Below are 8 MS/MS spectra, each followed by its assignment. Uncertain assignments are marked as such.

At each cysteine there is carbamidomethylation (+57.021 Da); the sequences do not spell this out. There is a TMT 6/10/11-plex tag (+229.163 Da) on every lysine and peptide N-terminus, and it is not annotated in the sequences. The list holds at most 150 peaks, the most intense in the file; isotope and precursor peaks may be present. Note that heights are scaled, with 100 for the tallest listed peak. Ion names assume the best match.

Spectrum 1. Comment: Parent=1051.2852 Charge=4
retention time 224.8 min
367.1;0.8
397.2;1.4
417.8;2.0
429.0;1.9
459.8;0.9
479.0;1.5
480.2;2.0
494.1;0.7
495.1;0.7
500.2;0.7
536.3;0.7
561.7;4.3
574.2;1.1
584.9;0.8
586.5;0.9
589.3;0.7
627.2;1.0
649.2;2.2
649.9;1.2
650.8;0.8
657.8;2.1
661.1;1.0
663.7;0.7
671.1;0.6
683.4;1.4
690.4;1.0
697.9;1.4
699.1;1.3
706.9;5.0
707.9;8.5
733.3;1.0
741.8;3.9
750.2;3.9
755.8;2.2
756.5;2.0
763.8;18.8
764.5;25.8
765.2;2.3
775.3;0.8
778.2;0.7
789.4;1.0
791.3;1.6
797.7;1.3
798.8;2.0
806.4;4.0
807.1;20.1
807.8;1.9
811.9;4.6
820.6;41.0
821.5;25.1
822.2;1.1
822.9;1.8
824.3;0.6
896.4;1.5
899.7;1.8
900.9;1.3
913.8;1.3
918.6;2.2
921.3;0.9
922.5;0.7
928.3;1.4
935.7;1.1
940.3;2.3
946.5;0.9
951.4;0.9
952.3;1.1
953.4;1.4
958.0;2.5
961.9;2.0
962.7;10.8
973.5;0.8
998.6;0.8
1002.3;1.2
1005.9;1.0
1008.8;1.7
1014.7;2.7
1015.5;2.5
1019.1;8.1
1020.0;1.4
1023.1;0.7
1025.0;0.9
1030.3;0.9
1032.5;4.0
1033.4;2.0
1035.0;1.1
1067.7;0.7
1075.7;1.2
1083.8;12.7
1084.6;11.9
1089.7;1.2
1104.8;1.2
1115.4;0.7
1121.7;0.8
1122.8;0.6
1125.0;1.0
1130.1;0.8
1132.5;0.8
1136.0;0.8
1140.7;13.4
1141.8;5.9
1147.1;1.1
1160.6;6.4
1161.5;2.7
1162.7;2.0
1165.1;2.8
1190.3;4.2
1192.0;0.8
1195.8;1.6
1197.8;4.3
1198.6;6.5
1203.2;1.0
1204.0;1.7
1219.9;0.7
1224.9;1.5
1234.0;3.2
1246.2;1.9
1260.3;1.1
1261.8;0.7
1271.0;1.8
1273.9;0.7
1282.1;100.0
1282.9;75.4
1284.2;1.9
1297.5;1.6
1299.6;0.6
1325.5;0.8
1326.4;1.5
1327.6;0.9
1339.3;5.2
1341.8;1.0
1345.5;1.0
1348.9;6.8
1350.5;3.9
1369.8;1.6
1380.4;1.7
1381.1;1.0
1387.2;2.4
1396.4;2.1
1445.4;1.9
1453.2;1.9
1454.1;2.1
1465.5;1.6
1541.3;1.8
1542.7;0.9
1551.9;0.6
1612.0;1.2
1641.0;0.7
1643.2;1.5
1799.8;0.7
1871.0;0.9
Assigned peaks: no ion series assigned
Best match: not identified

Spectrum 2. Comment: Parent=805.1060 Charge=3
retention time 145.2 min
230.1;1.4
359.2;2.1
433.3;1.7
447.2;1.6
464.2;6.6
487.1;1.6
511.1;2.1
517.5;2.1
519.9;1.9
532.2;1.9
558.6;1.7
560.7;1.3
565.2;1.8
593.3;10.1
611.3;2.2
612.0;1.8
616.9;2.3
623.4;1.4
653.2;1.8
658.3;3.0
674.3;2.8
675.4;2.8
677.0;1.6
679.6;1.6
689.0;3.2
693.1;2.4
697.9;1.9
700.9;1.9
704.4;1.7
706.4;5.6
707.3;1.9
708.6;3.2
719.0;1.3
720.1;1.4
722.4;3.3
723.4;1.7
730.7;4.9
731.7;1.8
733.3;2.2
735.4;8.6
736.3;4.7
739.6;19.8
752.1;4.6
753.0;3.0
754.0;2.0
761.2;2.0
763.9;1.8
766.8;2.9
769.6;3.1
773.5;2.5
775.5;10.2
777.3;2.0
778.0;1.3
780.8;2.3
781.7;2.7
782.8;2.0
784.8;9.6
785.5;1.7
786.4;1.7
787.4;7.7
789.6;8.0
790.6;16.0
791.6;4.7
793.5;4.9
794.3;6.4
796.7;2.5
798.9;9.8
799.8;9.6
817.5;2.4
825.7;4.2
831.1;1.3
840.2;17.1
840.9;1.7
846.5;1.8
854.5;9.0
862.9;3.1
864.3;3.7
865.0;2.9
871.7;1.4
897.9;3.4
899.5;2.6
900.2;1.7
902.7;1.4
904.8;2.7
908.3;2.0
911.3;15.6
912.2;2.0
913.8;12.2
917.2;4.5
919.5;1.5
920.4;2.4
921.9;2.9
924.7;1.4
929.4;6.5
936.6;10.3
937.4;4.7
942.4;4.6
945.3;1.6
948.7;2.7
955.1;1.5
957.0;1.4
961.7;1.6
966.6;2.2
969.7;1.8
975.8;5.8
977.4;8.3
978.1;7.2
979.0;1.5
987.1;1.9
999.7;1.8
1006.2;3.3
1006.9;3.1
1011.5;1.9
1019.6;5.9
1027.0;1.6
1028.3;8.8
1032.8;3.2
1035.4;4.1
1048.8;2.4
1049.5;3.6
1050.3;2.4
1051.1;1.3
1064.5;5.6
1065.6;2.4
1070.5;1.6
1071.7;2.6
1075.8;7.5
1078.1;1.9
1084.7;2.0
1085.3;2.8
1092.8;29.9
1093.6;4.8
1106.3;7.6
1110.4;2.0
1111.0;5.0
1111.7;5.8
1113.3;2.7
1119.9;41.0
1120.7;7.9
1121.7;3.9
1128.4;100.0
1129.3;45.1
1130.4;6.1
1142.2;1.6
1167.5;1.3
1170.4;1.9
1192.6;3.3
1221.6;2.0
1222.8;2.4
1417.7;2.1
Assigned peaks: b15++ 1119.9; y10++ 739.6; b10++ 840.2; y13++ 911.3; b11++ 913.8; b6 936.6; b9++ 775.5; b3 593.3; y12++ 854.5; b13++ 1028.3; y6 735.4; b12++ 977.4; b5-H2O 789.6; b2 464.2; b4 706.4; b7 1064.5; b6 M+1 937.4; y6 M+1 736.3; b8 1192.6; b7 M+1 1065.6; y8++ 611.3; y3 359.2; b14++ 1084.7; y8 1221.6; b4 M+1 707.3
Best match: SFELTEQQKEFQTIAR
Reliability: almost certain
Precursor error: -3.8 ppm
Bonds covered: 13 of 15
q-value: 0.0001
Protein's organism: Rattus norvegicus
Order taken from the database: S1-F2, T5-E6

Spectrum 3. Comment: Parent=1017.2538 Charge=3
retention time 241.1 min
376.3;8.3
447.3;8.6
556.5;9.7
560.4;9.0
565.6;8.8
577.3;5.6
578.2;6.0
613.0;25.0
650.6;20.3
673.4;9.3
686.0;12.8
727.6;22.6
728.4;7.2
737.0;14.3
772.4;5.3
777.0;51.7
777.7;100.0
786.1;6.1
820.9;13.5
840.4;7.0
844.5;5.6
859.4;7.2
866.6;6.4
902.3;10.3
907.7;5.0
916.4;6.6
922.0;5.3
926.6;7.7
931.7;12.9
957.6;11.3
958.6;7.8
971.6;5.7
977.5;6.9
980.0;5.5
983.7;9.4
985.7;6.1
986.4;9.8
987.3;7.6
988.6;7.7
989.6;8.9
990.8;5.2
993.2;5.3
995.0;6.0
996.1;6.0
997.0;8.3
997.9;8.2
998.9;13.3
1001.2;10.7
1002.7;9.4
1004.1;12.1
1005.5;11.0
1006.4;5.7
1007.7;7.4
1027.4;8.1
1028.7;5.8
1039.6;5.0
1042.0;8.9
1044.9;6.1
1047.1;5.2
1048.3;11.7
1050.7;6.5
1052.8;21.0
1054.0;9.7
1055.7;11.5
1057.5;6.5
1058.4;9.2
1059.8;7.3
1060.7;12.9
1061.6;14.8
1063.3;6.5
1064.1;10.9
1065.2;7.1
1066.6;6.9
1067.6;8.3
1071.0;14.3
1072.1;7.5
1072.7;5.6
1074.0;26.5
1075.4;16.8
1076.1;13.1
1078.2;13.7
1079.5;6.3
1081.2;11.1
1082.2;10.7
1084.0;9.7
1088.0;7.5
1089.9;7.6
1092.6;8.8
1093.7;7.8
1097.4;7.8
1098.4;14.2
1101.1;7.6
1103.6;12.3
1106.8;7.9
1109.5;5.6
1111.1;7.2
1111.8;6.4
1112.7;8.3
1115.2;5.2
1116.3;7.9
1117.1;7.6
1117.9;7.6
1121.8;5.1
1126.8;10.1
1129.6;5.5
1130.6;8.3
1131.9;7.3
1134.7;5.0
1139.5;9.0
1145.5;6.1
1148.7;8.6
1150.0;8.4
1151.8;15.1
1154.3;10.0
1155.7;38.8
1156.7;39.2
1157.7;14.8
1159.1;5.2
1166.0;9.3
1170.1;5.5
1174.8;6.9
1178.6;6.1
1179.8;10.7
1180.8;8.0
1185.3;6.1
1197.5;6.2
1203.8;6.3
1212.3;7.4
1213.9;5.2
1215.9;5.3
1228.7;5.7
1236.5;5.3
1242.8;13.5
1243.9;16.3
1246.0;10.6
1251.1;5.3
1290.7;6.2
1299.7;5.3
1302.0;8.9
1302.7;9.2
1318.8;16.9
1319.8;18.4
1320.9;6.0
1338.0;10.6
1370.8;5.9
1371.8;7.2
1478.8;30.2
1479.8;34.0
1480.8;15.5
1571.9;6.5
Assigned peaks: b14-H2O++ 777.0; y9 1155.7; y11 M+1 1479.8; y11 1478.8; b13-H2O++ 727.6; y10 1318.8; b10 1242.8; b12++ 686.0; y19++ 1103.6; b7 957.6; y4 673.4; b20++ 1139.5; y3 560.4; b23++ 1302.0; y2 447.3; y1 376.3; b7 M+1 958.6; b12 1370.8; b8 1028.7; b3 577.3; b6 844.5; b9 1129.6; b11 1299.7; y5 772.4
Best match: IAYPLGLATLGATVCYPAQSVIIAK as its M+1 isotope
Reliability: about even
Not ruled out: IAYPLGLATLGATVCYPAQ[Deamidated]SVIIAK [less likely]

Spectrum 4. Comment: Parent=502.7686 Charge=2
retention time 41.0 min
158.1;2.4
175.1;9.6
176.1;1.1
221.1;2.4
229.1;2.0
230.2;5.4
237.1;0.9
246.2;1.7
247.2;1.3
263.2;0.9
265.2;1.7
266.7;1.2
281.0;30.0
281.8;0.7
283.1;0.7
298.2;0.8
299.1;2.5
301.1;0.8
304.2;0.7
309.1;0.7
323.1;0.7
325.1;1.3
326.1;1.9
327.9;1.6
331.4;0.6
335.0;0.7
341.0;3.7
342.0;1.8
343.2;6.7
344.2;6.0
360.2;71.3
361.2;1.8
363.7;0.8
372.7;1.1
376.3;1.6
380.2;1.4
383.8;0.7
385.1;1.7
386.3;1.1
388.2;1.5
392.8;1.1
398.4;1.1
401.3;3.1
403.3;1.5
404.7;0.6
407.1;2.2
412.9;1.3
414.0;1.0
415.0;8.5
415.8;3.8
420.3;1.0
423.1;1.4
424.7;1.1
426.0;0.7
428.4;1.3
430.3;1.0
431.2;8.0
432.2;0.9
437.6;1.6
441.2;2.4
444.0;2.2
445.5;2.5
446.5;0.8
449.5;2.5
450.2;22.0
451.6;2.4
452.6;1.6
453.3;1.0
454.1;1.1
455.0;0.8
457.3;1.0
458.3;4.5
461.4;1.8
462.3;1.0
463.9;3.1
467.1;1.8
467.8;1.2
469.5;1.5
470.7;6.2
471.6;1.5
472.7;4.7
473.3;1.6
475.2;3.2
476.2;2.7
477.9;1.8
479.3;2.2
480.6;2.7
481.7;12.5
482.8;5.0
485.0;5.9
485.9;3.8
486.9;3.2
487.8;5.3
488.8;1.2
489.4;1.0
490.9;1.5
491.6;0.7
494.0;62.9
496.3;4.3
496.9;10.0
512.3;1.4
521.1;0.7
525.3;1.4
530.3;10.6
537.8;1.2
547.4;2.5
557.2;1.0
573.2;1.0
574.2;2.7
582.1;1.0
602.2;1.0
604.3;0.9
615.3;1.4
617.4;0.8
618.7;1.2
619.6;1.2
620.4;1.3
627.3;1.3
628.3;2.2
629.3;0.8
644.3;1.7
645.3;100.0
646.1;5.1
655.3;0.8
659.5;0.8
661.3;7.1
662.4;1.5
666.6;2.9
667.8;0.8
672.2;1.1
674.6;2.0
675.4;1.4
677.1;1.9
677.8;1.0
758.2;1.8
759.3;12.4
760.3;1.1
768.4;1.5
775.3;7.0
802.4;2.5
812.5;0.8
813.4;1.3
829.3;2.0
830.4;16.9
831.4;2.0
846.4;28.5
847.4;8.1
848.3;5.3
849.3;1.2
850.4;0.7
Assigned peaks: b4 645.3; y3 360.2; parent-H2O++ 494.0; b6 830.4; b5 759.3; b3 530.3; y1 175.1; b2 431.2; y6 661.3; y3-NH3 343.2; b4 M+1 646.1; y4 475.2; y5 574.2; y1-NH3 158.1; b4-NH3 628.3; b6 M+1 831.4; y3 M+1 361.2; y6 M+1 662.4; b5 M+1 760.3; b2 M+1 432.2; b4-NH3 M+1 629.3
Best match: NSVDNAR
Reliability: almost certain
Precursor error: -2.3 ppm
Bonds covered: 6 of 6
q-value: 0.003
Protein's organism: Rattus norvegicus
Order taken from the database: none

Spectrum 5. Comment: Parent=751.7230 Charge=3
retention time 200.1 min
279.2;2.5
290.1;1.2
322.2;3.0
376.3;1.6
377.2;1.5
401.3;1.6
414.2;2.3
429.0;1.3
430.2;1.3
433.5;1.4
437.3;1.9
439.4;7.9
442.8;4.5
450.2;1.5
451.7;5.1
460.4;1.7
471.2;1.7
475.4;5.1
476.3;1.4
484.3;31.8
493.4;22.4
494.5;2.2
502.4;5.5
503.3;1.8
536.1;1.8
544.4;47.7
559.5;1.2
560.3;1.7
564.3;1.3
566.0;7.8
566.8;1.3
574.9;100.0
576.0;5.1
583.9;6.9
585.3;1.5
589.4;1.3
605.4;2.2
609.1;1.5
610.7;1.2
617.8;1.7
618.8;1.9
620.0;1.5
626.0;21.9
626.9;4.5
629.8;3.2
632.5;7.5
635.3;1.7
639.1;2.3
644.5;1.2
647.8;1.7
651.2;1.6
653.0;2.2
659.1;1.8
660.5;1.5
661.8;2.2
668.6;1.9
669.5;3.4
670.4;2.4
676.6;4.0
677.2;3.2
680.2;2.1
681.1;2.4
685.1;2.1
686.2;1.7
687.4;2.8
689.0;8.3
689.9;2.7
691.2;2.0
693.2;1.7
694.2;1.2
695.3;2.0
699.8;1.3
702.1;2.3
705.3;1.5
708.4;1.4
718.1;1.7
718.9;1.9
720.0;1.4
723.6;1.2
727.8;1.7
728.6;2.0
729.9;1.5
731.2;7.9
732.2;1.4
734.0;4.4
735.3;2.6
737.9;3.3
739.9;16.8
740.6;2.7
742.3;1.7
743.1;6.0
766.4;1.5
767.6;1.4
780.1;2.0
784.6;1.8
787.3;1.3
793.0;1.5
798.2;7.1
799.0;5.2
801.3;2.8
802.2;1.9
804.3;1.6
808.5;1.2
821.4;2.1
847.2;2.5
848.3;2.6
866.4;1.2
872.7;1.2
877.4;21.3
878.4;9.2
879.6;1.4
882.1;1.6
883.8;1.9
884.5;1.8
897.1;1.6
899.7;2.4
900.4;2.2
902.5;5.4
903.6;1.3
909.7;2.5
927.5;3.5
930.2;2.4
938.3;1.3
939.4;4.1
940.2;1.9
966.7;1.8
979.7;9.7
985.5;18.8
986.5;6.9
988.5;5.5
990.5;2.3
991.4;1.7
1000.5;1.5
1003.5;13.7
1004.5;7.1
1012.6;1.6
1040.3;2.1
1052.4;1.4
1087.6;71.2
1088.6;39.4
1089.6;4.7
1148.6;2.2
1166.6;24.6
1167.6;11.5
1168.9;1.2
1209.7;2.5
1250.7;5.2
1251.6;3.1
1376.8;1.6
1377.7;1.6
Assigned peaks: b9-H2O++ 574.9; y9 1087.6; y9++ 544.4; y9 M+1 1088.6; b9 1166.6; y10++ 626.0; y7 877.4; b8-H2O 985.5; b8 1003.5; b9 M+1 1167.6; y7 M+1 878.4; b11++ 689.0; b8 M+1 1004.5; b7 902.5; y10 1250.7; y11++ 676.6; y10 M+1 1251.6; y2 322.2; b5 687.4; y8 990.5; b2 414.2; y8 M+1 991.4; b7 M+1 903.6
Best match: ALSADNTTYPLPETLDFR
Reliability: almost certain
Precursor error: -2.5 ppm
Bonds covered: 8 of 17
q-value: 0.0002
Protein's organism: Rattus norvegicus
Order taken from the database: A1-L2, S3-D5, N6-T7, P12-D16, F17-R18

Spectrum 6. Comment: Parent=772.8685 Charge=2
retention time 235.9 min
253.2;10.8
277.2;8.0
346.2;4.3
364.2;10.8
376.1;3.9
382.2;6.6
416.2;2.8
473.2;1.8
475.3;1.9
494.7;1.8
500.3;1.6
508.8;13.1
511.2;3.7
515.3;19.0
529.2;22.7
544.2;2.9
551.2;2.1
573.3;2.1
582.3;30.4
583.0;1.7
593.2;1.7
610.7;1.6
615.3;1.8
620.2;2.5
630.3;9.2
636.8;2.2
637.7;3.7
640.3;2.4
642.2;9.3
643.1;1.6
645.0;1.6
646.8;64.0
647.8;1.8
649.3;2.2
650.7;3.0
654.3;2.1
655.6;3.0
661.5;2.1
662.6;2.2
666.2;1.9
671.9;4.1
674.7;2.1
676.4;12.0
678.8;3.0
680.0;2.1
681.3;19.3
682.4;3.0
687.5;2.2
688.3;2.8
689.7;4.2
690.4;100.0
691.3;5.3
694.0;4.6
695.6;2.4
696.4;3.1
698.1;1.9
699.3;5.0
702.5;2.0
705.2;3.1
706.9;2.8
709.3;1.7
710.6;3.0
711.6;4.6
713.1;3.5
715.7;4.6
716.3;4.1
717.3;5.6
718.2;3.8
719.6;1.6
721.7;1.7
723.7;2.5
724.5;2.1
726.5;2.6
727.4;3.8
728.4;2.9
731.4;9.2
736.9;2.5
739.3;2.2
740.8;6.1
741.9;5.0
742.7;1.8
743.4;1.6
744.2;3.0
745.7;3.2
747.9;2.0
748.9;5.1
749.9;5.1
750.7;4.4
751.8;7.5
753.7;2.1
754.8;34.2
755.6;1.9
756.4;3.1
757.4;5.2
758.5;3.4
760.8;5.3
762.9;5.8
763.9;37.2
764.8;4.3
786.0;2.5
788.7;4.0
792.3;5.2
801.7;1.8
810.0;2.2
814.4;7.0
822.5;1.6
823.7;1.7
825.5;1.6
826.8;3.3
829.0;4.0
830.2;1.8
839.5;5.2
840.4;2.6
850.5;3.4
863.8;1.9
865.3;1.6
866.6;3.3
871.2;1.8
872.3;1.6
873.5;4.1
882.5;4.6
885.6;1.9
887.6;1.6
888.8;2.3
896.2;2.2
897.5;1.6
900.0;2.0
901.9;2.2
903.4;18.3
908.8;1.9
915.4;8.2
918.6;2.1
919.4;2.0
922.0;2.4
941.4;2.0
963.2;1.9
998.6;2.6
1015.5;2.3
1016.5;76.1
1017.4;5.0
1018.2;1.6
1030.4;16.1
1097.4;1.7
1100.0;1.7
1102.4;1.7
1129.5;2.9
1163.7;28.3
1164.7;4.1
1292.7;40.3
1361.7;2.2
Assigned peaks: b8 1016.5; b10 1292.7; parent-H2O++ 763.9; b9 1163.7; y4 529.2; b3 515.3; b7 903.4; y9 1030.4; y2 253.2; y3-H2O 364.2; y5 642.2; b4 630.3; b5 731.4; y8 915.4; y7 814.4; y3 382.2; y6 757.4; b8 M+1 1017.4; b9 M+1 1164.7; y4-H2O 511.2; y10 1129.5; b2 416.2; b8-H2O 998.6; b11-H2O 1361.7; y6-H2O 739.3; y5 M+1 643.1
Best match: DAVDTGDIFESF
Reliability: almost certain
Precursor error: -1.3 ppm
Bonds covered: 9 of 11
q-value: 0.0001
Protein's organism: Rattus norvegicus
Order taken from the database: D1-A2, S11-F12

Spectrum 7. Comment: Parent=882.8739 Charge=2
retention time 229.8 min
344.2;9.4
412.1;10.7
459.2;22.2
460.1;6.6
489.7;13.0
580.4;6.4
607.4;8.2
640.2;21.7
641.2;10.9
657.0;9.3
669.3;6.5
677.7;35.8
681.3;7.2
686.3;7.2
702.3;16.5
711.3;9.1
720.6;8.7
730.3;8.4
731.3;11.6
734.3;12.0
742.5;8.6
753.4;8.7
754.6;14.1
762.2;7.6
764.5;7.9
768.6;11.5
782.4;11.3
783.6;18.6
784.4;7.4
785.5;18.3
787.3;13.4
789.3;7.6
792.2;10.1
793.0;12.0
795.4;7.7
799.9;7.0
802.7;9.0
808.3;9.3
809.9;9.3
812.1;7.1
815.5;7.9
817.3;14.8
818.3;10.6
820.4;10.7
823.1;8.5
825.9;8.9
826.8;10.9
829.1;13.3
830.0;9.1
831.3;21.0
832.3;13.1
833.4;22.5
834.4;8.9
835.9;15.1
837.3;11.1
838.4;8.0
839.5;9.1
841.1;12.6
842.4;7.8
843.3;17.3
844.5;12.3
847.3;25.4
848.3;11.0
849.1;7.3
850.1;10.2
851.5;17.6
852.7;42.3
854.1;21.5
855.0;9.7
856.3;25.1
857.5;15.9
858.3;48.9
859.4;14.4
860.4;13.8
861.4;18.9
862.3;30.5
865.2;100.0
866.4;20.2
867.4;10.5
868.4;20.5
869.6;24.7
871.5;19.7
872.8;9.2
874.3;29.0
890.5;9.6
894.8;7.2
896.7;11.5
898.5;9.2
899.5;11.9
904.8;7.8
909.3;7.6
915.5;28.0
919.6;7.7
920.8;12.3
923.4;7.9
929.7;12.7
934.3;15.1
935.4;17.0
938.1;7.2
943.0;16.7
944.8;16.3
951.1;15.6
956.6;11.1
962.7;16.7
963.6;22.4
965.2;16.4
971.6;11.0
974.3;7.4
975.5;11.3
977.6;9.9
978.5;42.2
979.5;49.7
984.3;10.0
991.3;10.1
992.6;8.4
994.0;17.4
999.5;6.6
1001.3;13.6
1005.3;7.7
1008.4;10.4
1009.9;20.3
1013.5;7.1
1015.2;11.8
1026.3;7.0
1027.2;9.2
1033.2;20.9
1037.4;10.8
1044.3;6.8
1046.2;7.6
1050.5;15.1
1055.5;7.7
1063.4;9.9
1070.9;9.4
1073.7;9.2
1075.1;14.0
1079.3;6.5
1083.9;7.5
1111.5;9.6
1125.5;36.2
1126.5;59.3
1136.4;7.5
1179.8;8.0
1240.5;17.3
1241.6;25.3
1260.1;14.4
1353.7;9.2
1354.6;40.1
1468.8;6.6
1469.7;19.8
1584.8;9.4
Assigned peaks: b7 978.5; b8 1125.5; y5 640.2; b6 831.3; b9 1240.5; b5 702.3; y7 934.3; y6 787.3; b6 M+1 832.3; y5 M+1 641.2; y3 412.1; y8 1063.4; b10 1353.7; b11 1468.8
Best match: QGGDDEFFDLDDY
Reliability: more likely than not

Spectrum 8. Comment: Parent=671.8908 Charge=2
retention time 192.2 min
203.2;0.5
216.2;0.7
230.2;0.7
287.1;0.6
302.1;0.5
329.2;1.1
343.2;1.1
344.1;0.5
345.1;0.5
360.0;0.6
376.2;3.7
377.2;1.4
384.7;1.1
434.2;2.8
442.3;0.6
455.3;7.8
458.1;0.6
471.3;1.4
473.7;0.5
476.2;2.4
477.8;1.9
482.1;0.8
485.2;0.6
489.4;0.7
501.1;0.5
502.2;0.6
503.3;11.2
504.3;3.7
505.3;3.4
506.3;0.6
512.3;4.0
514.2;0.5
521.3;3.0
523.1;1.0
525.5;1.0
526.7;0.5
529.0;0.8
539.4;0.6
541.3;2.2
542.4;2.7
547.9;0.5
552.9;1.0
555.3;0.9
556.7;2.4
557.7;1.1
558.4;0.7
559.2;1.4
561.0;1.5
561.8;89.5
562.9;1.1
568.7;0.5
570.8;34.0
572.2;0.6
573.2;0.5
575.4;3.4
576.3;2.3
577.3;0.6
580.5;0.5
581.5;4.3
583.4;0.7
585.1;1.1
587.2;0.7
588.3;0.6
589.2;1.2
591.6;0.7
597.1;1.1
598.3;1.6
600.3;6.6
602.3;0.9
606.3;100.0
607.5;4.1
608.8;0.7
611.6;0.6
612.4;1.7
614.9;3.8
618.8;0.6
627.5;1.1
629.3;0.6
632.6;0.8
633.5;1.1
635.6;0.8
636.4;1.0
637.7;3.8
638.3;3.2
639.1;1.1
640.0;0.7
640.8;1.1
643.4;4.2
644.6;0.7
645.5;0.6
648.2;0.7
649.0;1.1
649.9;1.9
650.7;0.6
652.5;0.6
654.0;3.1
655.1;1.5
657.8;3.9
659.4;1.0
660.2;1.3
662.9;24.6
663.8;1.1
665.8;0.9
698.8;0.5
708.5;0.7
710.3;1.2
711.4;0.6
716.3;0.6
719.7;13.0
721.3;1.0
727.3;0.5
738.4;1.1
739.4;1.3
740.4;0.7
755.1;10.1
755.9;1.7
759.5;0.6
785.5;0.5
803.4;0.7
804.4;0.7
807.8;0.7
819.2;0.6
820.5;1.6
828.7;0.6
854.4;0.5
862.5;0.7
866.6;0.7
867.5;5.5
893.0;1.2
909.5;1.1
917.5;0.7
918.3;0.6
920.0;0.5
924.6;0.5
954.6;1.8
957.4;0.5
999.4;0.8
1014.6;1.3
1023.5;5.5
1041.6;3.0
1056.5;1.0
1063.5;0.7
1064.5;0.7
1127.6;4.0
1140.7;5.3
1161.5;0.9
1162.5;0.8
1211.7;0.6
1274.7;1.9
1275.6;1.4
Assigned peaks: parent-H2O++ 662.9; b4 600.3; b7 867.5; b9-H2O 1023.5; b10 1140.7; a5 643.4; y6 575.4; b9 1041.6; y5 476.2
Best match: VGVDAPVSSVAL
Reliability: highly likely
Precursor error: -2.7 ppm
Bonds covered: 5 of 11
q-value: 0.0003
Protein's organism: Rattus norvegicus
Order taken from the database: V1-D4, A5-P6, A11-L12

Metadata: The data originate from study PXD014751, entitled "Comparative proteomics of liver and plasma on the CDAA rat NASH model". This sample is of Rattus norvegicus origin. The sample: strain: Han Wistar (RjHan:WI); time: 12 weeks on diet; diet: CDAA and CSAA animals mixed in one TMT plex. The peptides result from digestion with trypsin. Instrument: Orbitrap Fusion Lumos; fragmentation: CID. Fragment masses are of low resolution, good to about 0.5 m/z.